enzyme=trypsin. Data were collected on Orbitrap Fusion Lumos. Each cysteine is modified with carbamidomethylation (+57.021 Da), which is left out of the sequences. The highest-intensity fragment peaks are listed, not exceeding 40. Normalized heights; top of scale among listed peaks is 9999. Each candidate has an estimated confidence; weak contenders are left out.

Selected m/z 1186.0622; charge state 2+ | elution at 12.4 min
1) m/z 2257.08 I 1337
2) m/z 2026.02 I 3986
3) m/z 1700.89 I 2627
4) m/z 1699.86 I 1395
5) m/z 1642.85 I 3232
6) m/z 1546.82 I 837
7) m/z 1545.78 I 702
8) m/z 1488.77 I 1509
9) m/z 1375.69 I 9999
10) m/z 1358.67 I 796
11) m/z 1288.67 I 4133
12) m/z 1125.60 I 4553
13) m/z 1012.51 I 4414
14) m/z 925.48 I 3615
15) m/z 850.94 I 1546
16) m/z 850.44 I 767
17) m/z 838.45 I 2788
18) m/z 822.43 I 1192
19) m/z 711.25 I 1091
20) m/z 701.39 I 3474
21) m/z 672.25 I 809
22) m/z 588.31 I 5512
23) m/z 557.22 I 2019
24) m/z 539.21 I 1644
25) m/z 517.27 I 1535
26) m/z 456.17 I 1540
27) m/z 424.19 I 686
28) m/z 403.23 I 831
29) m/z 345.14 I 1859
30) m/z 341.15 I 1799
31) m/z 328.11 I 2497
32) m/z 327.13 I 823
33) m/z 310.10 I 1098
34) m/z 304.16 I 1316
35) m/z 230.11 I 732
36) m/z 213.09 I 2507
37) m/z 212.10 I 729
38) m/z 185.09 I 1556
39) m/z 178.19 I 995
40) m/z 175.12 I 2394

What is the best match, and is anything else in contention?
* DPDQTDGPGLSYLSSHIANVER: 99%

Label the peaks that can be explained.
175.12 y1 +R, 304.16 y2 +E, 403.23 y3 +V, 517.27 y4 +N, 588.31 y5 +A, 701.39 y6 +I, 838.45 y7 +H, 925.48 y8 +S, 1012.51 y9 +S, 1125.60 y10 +L, 1288.67 y11 +Y, 1375.69 y12 +S, 1488.77 y13 +L, 1545.78 y14 +G, 1642.85 y15 +P, 1699.86 y16 +G, 850.44 y16++, 213.09 b2 +DP, 328.11 b3 +D, 456.17 b4 +Q, 557.22 b5 +T, 672.25 b6 +D, 1358.67 y12-NH3, 2026.02 y19-H2O, 310.10 b3-H2O, 539.21 b5-H2O, 711.25 b7-H2O, 185.09 a2, 212.10 internal GPG, 230.11 internal QT, 327.13 internal DGPG, 341.15 internal PDQ, 345.14 internal DQT, 850.94 y16++ iso1

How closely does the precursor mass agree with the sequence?
Using the theoretical m/z of 1186.0617, one obtains an error of +0.4 ppm.

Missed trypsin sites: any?
There are none.

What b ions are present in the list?
b2, b3, b4, b5 and b6.

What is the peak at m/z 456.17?
The ion b4 accounts for m/z 456.17: the first 4 residues (DPDQ), charge 1+.